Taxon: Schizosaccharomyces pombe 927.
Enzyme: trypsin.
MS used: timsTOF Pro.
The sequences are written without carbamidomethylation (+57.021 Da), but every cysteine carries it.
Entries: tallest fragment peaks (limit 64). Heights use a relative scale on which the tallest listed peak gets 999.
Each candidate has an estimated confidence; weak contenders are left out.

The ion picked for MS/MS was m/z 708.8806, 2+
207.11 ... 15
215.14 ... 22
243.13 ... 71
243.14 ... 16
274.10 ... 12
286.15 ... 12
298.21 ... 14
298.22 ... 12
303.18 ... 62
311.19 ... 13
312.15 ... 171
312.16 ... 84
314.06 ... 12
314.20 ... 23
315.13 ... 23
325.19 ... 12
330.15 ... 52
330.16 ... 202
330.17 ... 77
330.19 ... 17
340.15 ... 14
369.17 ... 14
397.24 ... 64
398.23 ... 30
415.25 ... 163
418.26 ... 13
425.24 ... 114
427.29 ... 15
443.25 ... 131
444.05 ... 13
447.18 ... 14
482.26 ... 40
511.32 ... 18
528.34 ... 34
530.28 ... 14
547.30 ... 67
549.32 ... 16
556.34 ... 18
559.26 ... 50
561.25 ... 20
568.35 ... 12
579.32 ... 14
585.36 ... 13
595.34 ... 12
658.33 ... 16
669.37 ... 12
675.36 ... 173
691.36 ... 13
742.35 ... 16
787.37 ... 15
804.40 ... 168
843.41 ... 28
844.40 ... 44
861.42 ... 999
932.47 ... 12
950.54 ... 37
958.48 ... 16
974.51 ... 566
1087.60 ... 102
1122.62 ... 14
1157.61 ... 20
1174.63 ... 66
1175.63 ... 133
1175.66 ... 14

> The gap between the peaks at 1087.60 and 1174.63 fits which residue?
For a gap of 87.03, the match is serine (S), with residue mass 87.03.

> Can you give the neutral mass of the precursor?
Subtract 1.00728 from the m/z and multiply the result by 2: 1415.747 Da.

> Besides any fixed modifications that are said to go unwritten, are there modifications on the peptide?
Nope.

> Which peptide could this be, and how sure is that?
LESILGEQMLQR (confidence 0.99)

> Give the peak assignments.
y7: 861.42
y8: 974.51
b3: 330.16
y5: 675.36
b3-H2O: 312.15
y6: 804.40
a4: 415.25
b4: 443.25
b4-H2O: 425.24
y9: 1087.60
b2: 243.13
y4: 547.30
y10: 1174.63
y2: 303.18
y7-NH3: 844.40
a5: 528.34
y7-H2O: 843.41
GEQ internal: 315.13
SIL internal: 314.20
a2: 215.14
y10-NH3: 1157.61
b5: 556.34
y5-NH3: 658.33
y6-NH3: 787.37
y4-NH3: 530.28
b6-H2O: 595.34
y2-NH3: 286.15

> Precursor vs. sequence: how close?
Since the calculated m/z is 708.8794, the error works out to +1.7 ppm.

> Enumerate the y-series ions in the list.
y2, y4, y5, y6, y7, y8, y9 and y10.